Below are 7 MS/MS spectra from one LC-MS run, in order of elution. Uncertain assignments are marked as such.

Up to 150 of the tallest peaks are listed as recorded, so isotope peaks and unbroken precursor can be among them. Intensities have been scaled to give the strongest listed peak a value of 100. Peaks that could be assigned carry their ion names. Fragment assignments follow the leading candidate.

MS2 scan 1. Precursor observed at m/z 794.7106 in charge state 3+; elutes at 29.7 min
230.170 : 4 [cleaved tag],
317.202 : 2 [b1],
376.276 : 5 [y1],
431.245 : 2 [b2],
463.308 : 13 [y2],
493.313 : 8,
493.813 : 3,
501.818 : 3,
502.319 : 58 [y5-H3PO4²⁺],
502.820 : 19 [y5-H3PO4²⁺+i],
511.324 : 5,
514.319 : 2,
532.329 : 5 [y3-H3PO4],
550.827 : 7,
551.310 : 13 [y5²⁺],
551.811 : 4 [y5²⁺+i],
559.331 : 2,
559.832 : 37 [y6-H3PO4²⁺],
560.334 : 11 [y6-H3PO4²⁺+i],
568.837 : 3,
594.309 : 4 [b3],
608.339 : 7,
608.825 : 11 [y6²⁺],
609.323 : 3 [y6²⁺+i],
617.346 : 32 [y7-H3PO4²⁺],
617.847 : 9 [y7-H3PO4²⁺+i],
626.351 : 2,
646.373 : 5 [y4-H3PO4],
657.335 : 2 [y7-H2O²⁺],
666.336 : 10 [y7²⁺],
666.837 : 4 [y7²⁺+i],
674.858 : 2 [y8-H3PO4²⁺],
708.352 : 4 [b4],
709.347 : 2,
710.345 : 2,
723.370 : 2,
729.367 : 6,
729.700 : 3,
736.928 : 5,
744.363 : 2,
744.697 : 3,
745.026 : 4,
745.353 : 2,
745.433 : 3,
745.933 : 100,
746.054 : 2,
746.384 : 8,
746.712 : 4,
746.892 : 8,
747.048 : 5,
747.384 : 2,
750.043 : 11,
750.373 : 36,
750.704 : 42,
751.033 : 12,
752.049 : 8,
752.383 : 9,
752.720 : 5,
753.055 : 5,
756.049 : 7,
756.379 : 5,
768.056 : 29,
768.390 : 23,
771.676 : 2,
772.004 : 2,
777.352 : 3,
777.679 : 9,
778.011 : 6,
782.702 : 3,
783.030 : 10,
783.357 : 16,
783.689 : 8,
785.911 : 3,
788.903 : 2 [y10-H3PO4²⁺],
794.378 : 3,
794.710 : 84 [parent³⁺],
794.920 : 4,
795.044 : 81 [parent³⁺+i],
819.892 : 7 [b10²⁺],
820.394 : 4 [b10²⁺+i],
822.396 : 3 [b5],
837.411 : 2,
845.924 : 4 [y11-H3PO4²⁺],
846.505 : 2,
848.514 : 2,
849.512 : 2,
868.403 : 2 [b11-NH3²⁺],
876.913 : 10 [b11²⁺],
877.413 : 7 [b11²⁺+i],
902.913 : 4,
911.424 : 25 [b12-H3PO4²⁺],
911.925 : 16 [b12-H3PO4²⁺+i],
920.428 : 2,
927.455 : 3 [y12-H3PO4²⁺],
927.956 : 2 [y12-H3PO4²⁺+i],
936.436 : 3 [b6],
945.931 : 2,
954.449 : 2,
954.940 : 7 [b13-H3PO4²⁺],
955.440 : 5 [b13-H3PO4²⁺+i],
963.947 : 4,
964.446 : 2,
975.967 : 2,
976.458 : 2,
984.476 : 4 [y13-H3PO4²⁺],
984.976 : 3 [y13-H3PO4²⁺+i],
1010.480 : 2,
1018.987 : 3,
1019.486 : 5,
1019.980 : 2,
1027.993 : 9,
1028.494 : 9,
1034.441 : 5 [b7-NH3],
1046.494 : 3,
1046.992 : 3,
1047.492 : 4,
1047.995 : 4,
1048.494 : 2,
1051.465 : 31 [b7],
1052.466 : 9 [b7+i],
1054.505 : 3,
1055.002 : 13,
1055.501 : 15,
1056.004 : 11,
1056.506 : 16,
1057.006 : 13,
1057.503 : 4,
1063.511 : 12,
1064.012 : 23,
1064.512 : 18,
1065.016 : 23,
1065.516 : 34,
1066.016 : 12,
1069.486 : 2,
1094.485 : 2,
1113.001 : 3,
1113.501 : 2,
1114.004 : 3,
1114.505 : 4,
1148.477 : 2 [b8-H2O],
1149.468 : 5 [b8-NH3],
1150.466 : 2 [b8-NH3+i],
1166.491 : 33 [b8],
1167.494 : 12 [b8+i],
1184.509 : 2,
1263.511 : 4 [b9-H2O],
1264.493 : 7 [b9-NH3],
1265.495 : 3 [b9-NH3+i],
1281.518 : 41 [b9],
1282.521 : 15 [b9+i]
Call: (+229.16)-SNYNNNDDDK(+229.16)NS(+79.97)SK(+229.16) 98%
Calculated mass: 2381.1105 Da | Backbone bonds with an ion: 13 of 13 | Precursor neutral mass: 2381.110 Da | Residues the ladder does not order: none

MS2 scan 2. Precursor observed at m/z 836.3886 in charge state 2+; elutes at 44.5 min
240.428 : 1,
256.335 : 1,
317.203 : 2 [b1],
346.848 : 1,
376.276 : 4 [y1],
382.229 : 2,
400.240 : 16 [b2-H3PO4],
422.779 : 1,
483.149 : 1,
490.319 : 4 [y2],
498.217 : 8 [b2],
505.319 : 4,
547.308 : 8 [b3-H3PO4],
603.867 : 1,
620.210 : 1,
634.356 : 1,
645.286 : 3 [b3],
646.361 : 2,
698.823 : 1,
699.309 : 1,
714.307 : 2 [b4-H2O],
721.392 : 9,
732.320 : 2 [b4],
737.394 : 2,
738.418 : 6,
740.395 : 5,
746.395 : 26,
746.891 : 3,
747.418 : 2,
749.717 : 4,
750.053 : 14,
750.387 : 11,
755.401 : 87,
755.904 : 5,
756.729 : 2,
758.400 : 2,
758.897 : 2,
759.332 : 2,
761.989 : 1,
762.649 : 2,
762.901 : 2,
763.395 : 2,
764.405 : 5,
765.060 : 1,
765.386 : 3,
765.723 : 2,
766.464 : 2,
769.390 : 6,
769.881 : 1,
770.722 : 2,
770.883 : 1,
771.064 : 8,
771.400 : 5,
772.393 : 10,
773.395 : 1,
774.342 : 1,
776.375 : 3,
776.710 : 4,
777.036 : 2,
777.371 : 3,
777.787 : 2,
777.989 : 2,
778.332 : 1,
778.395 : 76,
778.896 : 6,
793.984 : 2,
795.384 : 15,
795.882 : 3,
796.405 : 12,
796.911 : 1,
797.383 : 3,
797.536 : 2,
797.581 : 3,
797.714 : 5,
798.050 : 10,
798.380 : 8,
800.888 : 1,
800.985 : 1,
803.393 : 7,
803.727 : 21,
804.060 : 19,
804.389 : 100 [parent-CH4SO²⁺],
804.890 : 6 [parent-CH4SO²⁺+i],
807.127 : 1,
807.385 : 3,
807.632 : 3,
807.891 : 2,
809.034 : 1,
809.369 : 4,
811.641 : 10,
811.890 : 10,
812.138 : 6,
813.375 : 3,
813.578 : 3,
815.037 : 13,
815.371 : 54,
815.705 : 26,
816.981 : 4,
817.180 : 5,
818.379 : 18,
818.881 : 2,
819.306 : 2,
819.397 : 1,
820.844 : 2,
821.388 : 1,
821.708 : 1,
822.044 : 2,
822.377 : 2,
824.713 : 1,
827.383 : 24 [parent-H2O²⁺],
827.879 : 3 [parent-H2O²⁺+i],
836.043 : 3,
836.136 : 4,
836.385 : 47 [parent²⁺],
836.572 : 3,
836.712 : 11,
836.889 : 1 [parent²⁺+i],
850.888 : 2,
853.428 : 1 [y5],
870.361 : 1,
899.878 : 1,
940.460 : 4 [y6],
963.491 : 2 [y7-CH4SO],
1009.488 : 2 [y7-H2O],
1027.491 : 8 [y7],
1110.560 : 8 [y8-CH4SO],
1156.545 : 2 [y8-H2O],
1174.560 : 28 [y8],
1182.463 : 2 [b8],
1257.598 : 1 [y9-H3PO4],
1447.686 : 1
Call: (+229.16)-ST(+79.97)FSSSM(+15.99)ENK(+229.16) 85%; else (+229.16)-S(+79.97)TFSSSM(+15.99)ENK(+229.16) 5%
Calculated mass: 1670.7628 Da | Backbone bonds with an ion: 7 of 9 | Precursor neutral mass: 1670.763 Da | Residues the ladder does not order: S6-E8

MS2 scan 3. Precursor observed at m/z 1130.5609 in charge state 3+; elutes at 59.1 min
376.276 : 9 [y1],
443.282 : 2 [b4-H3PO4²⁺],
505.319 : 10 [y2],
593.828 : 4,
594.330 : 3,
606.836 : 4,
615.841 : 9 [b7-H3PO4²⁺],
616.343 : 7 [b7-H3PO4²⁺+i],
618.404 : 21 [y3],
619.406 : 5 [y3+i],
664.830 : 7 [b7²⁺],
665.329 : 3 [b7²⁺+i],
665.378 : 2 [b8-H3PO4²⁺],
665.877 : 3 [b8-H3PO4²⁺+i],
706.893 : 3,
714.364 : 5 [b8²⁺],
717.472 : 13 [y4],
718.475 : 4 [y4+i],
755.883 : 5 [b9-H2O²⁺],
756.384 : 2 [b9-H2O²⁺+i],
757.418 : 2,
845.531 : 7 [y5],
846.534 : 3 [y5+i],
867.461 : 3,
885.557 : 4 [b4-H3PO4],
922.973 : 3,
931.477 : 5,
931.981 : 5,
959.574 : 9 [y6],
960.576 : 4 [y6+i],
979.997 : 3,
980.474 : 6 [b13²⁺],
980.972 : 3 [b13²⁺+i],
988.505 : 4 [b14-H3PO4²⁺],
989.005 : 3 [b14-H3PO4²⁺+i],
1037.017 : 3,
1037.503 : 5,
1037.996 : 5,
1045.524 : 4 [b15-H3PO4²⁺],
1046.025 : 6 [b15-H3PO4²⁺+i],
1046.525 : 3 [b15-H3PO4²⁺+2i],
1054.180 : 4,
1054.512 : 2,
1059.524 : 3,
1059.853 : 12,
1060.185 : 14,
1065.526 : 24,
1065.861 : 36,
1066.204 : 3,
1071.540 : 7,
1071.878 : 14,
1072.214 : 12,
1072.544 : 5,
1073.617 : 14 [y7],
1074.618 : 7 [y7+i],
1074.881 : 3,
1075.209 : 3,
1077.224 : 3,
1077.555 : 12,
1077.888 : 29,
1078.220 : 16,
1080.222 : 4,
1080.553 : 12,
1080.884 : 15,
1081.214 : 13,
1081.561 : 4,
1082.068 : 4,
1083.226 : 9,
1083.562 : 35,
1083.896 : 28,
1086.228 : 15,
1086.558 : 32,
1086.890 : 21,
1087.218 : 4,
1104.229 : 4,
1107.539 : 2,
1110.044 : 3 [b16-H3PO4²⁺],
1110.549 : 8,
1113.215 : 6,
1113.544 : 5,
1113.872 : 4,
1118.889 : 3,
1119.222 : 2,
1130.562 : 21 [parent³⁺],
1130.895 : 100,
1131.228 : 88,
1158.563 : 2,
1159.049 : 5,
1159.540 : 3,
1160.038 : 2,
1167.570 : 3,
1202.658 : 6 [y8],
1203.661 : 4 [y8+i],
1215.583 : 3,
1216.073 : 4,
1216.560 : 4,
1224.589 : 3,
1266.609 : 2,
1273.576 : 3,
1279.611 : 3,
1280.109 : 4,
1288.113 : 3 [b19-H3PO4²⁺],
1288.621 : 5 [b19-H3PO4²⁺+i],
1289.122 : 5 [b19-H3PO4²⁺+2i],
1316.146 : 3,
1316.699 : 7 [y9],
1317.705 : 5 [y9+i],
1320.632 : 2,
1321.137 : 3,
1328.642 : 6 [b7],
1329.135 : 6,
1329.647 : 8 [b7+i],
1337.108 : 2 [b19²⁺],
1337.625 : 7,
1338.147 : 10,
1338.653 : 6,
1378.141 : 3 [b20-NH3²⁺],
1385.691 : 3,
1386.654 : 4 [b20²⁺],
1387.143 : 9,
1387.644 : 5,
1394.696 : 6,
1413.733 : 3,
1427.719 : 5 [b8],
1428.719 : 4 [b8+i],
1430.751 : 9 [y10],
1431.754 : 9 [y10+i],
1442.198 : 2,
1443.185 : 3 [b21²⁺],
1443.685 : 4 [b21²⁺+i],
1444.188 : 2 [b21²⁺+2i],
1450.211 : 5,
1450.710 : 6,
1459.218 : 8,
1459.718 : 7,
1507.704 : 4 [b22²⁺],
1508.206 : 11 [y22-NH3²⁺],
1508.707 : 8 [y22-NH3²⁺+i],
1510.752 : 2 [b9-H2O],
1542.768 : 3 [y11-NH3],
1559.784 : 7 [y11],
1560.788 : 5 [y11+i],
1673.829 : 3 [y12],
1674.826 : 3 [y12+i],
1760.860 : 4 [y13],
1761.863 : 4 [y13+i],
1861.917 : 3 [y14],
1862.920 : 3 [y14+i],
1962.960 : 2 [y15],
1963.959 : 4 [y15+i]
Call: (+229.16)-QK(+229.16)TS(+79.97)TEDVTTSNENNENNQVLEK(+229.16) 70%; else (+229.16)-QK(+229.16)T(+79.97)STEDVTTSNENNENNQVLEK(+229.16) 25%
Precursor neutral mass: 3388.661 Da

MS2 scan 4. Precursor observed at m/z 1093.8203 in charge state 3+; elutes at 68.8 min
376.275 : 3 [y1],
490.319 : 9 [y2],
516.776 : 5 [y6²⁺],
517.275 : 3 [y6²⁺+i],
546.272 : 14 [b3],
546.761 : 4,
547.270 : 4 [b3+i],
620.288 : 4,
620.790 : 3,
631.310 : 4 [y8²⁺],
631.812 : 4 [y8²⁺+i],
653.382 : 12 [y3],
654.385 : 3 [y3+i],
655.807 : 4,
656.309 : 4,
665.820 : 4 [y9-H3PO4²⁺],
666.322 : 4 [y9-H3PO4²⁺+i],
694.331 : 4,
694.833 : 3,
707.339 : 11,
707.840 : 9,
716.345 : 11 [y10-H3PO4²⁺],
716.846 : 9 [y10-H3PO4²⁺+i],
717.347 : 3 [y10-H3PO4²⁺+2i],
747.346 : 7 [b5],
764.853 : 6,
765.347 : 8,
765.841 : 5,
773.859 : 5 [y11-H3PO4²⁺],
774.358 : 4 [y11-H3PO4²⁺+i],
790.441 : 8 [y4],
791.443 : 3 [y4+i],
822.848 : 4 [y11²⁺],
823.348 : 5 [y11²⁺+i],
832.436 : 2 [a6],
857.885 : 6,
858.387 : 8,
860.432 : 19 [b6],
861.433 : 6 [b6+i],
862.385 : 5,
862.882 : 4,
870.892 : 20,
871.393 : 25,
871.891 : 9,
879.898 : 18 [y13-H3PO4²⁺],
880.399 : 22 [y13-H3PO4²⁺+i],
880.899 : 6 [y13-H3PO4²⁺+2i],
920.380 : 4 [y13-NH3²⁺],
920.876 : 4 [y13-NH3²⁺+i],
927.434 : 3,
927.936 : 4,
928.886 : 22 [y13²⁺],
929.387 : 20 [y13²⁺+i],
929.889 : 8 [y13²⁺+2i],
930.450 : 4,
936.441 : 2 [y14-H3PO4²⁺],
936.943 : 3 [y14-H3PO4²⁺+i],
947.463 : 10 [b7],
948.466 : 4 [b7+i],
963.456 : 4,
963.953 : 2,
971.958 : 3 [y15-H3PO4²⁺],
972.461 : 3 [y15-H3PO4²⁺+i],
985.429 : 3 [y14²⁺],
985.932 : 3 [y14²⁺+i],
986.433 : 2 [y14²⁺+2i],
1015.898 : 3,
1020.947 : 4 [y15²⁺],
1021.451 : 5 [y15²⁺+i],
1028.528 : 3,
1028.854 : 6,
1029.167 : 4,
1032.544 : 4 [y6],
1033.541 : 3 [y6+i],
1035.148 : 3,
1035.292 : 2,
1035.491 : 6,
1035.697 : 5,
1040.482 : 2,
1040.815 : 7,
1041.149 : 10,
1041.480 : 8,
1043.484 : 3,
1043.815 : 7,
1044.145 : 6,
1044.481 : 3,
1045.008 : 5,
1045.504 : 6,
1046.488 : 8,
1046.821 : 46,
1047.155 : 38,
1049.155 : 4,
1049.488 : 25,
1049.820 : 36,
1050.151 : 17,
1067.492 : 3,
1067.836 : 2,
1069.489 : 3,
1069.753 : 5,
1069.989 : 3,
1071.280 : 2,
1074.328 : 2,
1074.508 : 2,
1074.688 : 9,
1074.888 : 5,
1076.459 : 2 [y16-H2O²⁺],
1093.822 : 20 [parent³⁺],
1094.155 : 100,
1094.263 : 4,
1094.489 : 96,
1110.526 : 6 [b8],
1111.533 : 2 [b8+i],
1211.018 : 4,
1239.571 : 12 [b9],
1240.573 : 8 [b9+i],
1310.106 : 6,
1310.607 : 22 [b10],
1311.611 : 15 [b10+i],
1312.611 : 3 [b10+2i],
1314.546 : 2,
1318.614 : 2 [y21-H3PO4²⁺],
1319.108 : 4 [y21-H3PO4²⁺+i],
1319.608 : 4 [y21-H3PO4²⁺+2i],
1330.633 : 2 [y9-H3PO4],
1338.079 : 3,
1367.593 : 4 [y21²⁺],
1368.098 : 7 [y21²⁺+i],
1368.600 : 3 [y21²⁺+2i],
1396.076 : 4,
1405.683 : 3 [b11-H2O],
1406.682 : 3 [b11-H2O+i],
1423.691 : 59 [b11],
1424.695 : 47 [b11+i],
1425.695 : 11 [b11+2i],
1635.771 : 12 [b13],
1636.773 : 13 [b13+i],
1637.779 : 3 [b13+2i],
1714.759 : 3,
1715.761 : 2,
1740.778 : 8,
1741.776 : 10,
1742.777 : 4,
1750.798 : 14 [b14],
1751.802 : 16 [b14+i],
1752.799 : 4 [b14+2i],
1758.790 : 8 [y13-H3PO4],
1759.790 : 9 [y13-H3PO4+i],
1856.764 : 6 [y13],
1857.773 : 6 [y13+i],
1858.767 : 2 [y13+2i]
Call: (+229.16)-SNDSNISYEALPDDTS(+79.97)NDNQHYNK(+229.16) 98%
Calculated mass: 3278.4407 Da | Backbone bonds with an ion: 16 of 23 | Precursor neutral mass: 3278.439 Da | Residues the ladder does not order: S1-D3, S4-N5, P12-D13, T15-S16, N17-D18, N19-Q20

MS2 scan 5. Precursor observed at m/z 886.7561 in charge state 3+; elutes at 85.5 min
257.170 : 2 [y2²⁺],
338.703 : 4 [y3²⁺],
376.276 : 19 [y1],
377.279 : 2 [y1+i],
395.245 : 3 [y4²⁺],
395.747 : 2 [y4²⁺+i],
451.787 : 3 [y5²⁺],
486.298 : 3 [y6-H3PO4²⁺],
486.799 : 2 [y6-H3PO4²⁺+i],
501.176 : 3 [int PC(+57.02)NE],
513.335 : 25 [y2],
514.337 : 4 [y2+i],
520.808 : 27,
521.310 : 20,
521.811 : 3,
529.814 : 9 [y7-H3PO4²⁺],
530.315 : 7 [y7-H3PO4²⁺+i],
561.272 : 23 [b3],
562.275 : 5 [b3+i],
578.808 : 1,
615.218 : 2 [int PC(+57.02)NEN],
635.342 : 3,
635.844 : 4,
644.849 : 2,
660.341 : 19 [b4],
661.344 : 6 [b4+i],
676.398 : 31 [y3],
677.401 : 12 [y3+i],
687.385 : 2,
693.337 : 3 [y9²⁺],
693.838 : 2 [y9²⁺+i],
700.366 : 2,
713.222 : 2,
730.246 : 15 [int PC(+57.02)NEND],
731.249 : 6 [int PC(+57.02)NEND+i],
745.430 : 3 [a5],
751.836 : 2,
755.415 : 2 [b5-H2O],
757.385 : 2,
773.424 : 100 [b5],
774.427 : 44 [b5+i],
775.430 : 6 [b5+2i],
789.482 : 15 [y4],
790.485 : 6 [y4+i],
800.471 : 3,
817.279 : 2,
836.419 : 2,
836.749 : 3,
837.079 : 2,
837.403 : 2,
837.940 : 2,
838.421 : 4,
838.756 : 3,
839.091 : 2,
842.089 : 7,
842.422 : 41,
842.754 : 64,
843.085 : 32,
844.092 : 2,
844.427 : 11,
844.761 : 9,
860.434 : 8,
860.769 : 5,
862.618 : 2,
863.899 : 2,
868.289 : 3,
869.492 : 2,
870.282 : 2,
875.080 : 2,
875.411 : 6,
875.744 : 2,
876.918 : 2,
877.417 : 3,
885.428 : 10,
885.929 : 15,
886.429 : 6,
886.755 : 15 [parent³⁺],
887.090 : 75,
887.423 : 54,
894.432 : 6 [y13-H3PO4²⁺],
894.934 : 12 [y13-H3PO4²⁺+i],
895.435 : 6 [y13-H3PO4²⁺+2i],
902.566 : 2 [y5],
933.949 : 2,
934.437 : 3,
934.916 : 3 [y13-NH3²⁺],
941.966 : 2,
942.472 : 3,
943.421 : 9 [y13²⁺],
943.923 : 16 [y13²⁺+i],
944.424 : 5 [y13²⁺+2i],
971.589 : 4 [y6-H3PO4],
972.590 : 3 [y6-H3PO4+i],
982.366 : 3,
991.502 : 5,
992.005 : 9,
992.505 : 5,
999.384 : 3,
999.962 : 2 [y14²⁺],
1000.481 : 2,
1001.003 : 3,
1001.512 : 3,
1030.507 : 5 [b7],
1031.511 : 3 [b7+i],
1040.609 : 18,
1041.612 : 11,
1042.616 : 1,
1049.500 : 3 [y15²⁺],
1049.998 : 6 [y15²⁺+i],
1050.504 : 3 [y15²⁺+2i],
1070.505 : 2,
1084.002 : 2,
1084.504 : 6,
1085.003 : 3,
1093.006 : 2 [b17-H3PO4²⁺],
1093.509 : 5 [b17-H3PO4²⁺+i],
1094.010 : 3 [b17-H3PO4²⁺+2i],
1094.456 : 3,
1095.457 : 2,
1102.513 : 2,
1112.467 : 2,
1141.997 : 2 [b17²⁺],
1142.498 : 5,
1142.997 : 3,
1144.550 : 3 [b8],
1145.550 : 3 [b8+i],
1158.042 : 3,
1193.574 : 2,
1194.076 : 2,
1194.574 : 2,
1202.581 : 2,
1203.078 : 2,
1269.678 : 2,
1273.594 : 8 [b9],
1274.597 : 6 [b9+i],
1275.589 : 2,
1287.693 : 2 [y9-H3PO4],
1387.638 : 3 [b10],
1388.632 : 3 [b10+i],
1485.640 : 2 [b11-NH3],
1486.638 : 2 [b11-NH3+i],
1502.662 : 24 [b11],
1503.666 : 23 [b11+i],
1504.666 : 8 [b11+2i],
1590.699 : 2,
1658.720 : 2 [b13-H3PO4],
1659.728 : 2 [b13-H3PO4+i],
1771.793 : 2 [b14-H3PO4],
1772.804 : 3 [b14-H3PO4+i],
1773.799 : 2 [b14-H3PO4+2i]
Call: (+229.16)-DTDVLPC(+57.02)NENDSS(+79.97)IIYHK(+229.16) 95%
Calculated mass: 2657.2450 Da | Backbone bonds with an ion: 13 of 17 | Precursor neutral mass: 2657.246 Da | Residues the ladder does not order: D1-D3, P6-C7, S12-S13

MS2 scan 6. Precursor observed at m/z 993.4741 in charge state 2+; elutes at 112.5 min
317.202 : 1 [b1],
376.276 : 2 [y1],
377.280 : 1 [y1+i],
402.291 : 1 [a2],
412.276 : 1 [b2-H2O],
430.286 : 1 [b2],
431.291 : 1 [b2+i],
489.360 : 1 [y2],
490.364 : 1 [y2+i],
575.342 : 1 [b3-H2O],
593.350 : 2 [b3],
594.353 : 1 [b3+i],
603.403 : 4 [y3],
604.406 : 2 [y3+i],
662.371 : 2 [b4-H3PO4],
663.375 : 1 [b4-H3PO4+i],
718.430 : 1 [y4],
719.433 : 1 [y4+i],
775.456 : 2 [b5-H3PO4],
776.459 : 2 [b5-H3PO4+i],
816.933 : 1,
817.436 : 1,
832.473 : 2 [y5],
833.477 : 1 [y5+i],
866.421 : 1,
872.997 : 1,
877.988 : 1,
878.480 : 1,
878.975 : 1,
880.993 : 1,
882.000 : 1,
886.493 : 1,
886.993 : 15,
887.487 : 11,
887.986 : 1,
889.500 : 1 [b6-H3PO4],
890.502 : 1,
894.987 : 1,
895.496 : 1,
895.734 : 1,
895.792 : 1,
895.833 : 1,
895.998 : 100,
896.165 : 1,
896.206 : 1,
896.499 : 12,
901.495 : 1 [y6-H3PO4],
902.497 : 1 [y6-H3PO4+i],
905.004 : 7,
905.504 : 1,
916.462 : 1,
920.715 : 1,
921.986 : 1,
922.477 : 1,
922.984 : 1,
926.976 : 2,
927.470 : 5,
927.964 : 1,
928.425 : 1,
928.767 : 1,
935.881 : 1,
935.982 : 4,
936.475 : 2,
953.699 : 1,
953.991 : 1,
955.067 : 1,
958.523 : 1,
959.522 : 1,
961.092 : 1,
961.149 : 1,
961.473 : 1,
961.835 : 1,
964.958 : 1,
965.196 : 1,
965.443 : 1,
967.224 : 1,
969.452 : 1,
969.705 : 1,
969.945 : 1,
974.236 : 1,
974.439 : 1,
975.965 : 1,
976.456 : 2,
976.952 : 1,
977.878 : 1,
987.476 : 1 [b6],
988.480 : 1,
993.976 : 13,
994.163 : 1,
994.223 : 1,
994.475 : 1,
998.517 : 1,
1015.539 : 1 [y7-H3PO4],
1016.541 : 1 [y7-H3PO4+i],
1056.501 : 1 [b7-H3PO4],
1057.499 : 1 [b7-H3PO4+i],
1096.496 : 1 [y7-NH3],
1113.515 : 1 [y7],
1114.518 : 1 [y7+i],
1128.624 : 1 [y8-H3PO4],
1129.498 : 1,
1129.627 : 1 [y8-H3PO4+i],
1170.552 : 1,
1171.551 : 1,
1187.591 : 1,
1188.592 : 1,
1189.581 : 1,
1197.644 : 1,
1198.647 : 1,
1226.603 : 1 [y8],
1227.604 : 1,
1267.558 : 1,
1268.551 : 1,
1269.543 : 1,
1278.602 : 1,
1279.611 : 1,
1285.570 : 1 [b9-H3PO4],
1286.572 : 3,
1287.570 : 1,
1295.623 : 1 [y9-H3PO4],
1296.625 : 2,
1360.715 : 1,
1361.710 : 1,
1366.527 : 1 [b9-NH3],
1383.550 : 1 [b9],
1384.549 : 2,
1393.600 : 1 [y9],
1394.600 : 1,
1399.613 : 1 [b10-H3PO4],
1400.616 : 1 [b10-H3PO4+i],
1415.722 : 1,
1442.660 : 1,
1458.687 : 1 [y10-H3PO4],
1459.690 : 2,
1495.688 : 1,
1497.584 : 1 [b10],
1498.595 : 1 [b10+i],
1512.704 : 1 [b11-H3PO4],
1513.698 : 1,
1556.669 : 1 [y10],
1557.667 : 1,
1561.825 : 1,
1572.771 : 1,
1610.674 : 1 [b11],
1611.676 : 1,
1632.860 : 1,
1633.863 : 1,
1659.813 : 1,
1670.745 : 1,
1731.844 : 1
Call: (+229.16)-SIYS(+79.97)INS(+79.97)NDNLK(+229.16) 90%
Calculated mass: 1984.9314 Da | Backbone bonds with an ion: 11 of 11 | Precursor neutral mass: 1984.934 Da | Residues the ladder does not order: none

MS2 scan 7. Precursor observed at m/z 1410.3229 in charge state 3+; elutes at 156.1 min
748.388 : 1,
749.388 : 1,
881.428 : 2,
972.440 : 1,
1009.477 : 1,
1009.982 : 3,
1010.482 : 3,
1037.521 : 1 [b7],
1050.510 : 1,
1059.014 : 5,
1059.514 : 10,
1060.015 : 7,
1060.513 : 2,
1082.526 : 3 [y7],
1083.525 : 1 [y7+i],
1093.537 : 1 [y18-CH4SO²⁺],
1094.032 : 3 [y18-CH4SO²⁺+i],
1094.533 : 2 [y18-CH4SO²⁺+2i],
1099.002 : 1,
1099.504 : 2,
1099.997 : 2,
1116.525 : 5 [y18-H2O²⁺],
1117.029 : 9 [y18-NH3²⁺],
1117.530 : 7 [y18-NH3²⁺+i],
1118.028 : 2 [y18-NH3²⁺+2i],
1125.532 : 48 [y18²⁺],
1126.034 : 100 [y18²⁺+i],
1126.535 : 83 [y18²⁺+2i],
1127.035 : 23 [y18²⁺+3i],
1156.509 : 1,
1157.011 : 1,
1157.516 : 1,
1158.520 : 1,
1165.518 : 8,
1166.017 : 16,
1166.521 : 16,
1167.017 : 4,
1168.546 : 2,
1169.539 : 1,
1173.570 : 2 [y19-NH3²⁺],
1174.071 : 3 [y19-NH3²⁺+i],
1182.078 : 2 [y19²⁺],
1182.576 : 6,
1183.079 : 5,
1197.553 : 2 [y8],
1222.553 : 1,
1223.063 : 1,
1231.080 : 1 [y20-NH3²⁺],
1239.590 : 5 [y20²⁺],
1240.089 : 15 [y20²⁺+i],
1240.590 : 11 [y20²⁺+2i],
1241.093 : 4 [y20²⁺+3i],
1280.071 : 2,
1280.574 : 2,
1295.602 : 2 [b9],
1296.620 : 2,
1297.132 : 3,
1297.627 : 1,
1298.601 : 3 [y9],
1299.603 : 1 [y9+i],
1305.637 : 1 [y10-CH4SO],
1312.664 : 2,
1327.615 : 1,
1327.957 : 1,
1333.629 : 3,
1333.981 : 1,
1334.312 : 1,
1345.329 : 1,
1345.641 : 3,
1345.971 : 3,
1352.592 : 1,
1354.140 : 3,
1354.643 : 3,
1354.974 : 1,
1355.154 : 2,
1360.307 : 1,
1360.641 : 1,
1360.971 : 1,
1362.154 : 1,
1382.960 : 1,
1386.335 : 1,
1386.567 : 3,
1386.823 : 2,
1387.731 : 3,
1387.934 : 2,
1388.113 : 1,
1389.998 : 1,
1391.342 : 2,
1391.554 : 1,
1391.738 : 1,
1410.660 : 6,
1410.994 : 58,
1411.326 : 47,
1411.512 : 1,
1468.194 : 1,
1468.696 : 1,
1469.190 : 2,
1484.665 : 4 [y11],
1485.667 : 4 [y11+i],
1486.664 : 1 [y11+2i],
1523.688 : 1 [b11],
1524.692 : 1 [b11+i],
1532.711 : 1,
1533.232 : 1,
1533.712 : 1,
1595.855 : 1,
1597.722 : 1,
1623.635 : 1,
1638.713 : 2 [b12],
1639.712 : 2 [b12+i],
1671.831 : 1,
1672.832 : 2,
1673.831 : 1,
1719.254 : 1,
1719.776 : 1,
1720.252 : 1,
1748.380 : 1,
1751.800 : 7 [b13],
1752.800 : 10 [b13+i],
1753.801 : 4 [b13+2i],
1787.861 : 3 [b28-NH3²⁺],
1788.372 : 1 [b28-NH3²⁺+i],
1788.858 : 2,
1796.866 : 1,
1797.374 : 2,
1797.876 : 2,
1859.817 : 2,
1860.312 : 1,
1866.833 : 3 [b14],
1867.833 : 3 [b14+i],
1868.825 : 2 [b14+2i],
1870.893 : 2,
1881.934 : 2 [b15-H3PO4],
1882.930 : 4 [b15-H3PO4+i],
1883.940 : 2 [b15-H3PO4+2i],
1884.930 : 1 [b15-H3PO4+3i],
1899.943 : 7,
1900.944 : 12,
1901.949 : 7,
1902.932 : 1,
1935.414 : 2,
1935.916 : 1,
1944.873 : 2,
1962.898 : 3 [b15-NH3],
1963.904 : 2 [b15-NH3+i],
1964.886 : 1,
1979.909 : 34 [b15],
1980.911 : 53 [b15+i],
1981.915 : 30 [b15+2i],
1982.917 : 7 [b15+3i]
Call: (+229.16)-LGLS(+79.97)IDEEENNDIDLPPLEETVDATDSK(+229.16)M(+15.99)EEVD 90%
Calculated mass: 4227.9435 Da | Backbone bonds with an ion: 11 of 32 | Precursor neutral mass: 4227.947 Da | Residues the ladder does not order: L1-E7, P16-V22, D23-A24, S27-D33

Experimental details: In terms of species, the sample is from Plasmodium falciparum 3D7. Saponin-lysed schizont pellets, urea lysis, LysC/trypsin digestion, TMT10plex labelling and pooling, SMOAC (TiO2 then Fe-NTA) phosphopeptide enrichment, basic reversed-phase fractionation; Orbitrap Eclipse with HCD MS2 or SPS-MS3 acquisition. Experimental condition: strain: 3D7 DiCre PP7-HA:loxP; material: schizonts (saponin-lysed parasite pellet); medium: RPMI 1640 with Albumax II in human erythrocytes; extract: SMOAC phosphopeptide enrichment, basic reversed-phase fractionation; tmt channels: vehicle (DMSO) vs rapamycin-induced PP7 disruption, 5 each; fraction: fraction 4. Proteins were digested with trypsin. Fragmentation by CID; spectra measured on Orbitrap Eclipse.